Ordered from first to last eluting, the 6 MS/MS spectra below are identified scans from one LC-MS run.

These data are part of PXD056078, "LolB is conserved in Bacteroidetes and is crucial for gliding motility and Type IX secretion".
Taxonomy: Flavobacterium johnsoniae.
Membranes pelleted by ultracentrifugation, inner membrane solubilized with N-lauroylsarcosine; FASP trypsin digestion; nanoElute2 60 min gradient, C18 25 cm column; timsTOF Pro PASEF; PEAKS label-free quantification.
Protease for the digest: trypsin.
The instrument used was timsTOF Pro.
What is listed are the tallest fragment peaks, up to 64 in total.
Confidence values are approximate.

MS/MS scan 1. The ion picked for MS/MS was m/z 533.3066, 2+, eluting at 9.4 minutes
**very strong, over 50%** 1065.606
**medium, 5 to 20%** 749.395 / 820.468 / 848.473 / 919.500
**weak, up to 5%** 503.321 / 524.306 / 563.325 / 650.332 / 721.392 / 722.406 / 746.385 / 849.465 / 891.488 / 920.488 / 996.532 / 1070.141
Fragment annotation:
  503.321 y5+
  524.306 p-H2O++
  650.332 b5+
  749.395 b6+
  820.468 a7+
  848.473 b7+
  919.500 b8+
  920.488 y8-NH3+
  1065.606 p+
Putative peptide: KRYDSVVAK (secure)
Molecular formula: C47H80N14O14
Calculated monoisotopic mass: 1064.5978 Da
Error: +0.8 ppm

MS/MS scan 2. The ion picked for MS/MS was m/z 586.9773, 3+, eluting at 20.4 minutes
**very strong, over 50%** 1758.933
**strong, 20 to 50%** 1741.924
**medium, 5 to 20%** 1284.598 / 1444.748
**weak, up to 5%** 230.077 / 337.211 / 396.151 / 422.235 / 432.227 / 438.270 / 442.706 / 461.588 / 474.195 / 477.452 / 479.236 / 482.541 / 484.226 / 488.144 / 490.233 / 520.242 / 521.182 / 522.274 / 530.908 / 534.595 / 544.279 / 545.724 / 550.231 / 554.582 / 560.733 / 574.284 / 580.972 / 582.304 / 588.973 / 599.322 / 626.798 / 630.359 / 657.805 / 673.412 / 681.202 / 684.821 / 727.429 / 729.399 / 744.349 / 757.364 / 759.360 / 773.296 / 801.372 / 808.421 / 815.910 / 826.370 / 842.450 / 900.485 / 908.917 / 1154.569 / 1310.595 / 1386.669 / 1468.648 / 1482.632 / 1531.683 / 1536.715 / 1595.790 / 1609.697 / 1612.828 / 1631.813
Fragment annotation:
  337.211 y6++
  432.227 y4+
  544.279 y14+++
  580.972 p-H2O+++
  582.304 b5-NH3+
  599.322 b5+
  673.412 y6+
  727.429 b6+
  815.910 y14++
  842.450 b7+
  1444.748 y13+
  1595.790 b14-NH3+
  1612.828 b14+
  1758.933 p+
Putative peptide: KWNGIKDEDIKPGMK (probable)
Molecular formula: C78H127N21O23S
Calculated monoisotopic mass: 1757.9134 Da
Error: -1.9 ppm

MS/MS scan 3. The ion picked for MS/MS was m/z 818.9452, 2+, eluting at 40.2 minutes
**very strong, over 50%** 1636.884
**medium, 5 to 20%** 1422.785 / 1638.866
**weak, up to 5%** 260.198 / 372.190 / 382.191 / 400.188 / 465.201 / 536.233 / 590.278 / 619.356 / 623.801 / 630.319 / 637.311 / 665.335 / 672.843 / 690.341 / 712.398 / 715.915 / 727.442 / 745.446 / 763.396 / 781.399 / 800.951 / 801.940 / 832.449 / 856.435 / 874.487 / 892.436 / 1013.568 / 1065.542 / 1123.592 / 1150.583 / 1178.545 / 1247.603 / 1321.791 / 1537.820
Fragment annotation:
  260.198 y2+
  623.801 b12-H2O++
  727.442 y7-H2O+
  745.446 y7+
  763.396 b7+
  874.487 y8+
  892.436 b8+
  1247.603 b12-NH3+
  1422.785 y13+
  1537.820 y14+
  1636.884 p+
Putative peptide: VDTTFAKEGLDSIIK (probable)
Molecular formula: C73H121N17O25
Calculated monoisotopic mass: 1635.8720 Da
Error: +2.4 ppm
Species: Flavobacterium johnsoniae

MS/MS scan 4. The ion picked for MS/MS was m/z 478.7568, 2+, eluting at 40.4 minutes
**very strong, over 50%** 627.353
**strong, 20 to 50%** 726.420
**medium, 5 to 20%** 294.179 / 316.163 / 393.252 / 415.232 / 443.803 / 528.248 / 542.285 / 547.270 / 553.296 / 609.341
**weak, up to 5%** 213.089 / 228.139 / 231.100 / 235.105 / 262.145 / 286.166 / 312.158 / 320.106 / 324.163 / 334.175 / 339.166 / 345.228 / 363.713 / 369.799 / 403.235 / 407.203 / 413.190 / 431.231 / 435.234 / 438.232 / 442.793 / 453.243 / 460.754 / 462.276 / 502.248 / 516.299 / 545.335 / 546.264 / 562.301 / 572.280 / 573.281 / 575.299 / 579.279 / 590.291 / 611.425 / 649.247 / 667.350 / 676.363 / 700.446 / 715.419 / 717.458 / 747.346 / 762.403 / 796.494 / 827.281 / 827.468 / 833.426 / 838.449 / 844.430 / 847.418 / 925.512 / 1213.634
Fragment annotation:
  213.089 b2-H2O+
  231.100 b2+
  294.179 y2+
  312.158 b3-H2O+
  334.175 internal VFS
  363.713 y6++
  393.252 y3+
  462.276 y4-H2O+
  546.264 b5-H2O+
  609.341 y5-H2O+
  627.353 y5+
  726.420 y6+
  827.468 y7+
Putative peptide: ETVFSVFK (secure)
Molecular formula: C46H69N9O13
Calculated monoisotopic mass: 955.5015 Da
Error: -2.5 ppm

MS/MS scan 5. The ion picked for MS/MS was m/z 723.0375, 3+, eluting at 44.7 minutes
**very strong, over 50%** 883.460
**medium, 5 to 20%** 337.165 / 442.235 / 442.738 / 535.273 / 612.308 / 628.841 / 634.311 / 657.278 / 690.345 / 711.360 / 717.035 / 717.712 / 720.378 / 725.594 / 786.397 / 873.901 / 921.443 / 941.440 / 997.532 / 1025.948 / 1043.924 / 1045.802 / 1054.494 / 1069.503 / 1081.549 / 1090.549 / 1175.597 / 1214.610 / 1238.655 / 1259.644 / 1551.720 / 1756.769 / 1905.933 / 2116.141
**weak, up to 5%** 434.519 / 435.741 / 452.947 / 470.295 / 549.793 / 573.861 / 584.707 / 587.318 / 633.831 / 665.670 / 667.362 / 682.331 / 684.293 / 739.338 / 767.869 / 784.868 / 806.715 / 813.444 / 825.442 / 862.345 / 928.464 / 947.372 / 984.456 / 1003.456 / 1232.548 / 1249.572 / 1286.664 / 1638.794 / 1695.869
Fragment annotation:
  442.235 y7++
  470.295 b4+
  535.273 y8++
  549.793 b10++
  633.831 b11-H2O++
  634.311 b11-NH3++
  717.035 p-H2O+++
  786.397 y6+
  883.460 y7+
  997.532 b9+
  1081.549 b10-NH3+
Putative peptide: LKVELDNANTWPAEYLYK (probable)
Molecular formula: C101H151N23O30
Calculated monoisotopic mass: 2166.0997 Da
Error: -4.2 ppm

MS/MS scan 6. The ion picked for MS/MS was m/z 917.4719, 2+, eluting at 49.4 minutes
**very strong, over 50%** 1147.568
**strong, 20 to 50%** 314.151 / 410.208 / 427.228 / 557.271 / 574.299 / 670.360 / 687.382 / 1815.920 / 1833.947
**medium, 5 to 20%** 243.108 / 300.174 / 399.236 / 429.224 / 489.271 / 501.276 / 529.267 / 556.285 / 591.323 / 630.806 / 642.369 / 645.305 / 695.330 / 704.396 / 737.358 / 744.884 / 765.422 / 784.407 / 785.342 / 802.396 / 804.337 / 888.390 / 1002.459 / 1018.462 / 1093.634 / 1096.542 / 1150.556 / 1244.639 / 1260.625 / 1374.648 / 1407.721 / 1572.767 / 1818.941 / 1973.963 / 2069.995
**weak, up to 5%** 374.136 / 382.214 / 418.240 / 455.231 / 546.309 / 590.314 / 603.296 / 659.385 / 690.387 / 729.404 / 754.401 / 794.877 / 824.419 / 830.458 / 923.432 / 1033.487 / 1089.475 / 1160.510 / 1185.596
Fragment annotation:
  243.108 b2+
  314.151 b3+
  399.236 a4+
  410.208 b4-NH3+
  427.228 b4+
  489.271 y4+
  556.285 b5-H2O+
  557.271 b5-NH3+
  574.299 b5+
  590.314 y5+
  659.385 a6+
  670.360 b6-NH3+
  687.382 b6+
  1033.487 y9-NH3+
  1147.568 y10+
  1244.639 b11+
  1407.721 y12+
  1833.947 p+
Putative peptide: QNAIFIPSEMITNDIK (probable)
Molecular formula: C81H132N20O26S
Calculated monoisotopic mass: 1832.9342 Da
Error: -2.7 ppm
Species: Flavobacterium johnsoniae